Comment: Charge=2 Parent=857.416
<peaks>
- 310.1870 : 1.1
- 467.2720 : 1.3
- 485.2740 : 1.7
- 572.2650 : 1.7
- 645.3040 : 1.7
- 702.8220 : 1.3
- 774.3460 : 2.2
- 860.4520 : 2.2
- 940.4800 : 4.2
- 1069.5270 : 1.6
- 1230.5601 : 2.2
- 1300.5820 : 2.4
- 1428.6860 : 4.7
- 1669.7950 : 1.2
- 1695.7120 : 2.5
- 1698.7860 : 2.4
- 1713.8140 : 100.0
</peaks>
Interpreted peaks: y8 = 940.48; y9 +E = 1069.53; y11 +AC(+57.02) = 1300.58; y12 +K = 1428.69; b4 = 485.27; b5 +C(+57.02) = 645.30; b6 +E = 774.35; b12^2+ = 702.82; precursor = 1713.81
Interpretation: (+57.02)-LDKAC(+57.02)EPGVDYVYK [25%] / LD(+57.02)KAC(+57.02)EPGVDYVYK [10%]
Positional isomers that this scan does not fully resolve.
Precursor neutral mass: 1712.817 Da

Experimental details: The sample under study is from Homo sapiens. Enzymatic digestion was performed using trypsin. Mass spectrometer: maXis.